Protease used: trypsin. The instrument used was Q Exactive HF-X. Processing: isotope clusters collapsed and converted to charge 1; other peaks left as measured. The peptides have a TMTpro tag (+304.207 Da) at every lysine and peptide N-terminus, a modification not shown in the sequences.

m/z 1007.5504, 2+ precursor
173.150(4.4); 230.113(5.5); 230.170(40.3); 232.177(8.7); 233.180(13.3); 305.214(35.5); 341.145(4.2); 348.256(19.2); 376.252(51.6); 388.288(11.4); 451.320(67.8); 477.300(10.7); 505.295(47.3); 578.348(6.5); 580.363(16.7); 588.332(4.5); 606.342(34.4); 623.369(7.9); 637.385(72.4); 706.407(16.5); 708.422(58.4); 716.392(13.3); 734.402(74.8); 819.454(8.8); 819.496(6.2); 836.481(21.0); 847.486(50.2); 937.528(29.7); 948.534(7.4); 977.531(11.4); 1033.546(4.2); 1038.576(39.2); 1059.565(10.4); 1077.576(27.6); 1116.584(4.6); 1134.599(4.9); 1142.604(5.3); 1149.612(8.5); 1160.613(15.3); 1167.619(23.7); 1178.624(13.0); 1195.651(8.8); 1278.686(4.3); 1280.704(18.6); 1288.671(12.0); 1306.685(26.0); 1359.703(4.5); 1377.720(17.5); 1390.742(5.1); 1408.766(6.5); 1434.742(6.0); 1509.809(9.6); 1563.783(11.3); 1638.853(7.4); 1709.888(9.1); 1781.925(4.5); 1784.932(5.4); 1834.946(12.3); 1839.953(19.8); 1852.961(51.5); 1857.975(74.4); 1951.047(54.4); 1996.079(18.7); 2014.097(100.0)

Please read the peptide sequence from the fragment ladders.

Taking the precursor at m/z 1007.5504 with its charge of 2+, we get a neutral mass of 2013.086 Da.

The y ladder begins at 19.018 (water plus a proton) and is read from the C-terminus:
y1 451.320: +432.302 = K(+304.21)
y2 580.363: +129.043 = E
y3 637.385: +57.022 = G
y4 708.422: +71.037 = A
y5 836.481: +128.059 = Q
y6 937.528: +101.047 = T
y7 1038.576: +101.048 = T
y8 1167.619: +129.043 = E
y9 1280.704: +113.085 = L/I
y10 1408.766: +128.062 = Q
y11 1509.809: +101.043 = T
y12 1638.853: +129.044 = E
Difference between MH+ and the last y ion: 375.24 = A with the terminal +304.21

b-ion ladder, read starting at the N-terminus, from a single proton (1.007):
b1 376.252: +375.245 = A with the terminal +304.21
b2 505.295: +129.043 = E
b3 606.342: +101.047 = T
b4 734.402: +128.060 = Q
b5 847.486: +113.084 = L/I
b7 1077.576: +230.090 = possibly E + T, or M + V (order not shown)
b8 1178.624: +101.048 = T
b9 1306.685: +128.061 = Q
b10 1377.720: +71.035 = A
b11 1434.742: +57.022 = G
b12 1563.783: +129.041 = E
From the final b ion to the whole peptide (MH+ minus water): 432.30 = K(+304.21)

The peptide AETQLETTQAGEK is the match, with a theoretical mass of 2013.088 Da. Caveat: nothing in these steps tells L from I.

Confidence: 99%
Identified fragments: 230.113 (TQ internal), 305.214 (cleaved tag), 348.256 (a1), 376.252 (b1), 451.320 (y1), 477.300 (a2), 505.295 (b2), 578.348 (a3), 580.363 (y2), 588.332 (b3-H2O), 606.342 (b3), 637.385 (y3), 706.407 (a4), 708.422 (y4), 716.392 (b4-H2O), 734.402 (b4), 819.454 (y5-NH3), 819.496 (a5), 836.481 (y5), 847.486 (b5), 937.528 (y6), 1038.576 (y7), 1059.565 (b7-H2O), 1077.576 (b7), 1149.612 (y8-H2O), 1160.613 (b8-H2O), 1167.619 (y8), 1178.624 (b8), 1278.686 (a9), 1280.704 (y9), 1288.671 (b9-H2O), 1306.685 (b9), 1359.703 (b10-H2O), 1377.720 (b10), 1390.742 (y10-H2O), 1408.766 (y10), 1434.742 (b11), 1509.809 (y11), 1563.783 (b12), 1638.853 (y12), 2014.097 (parent)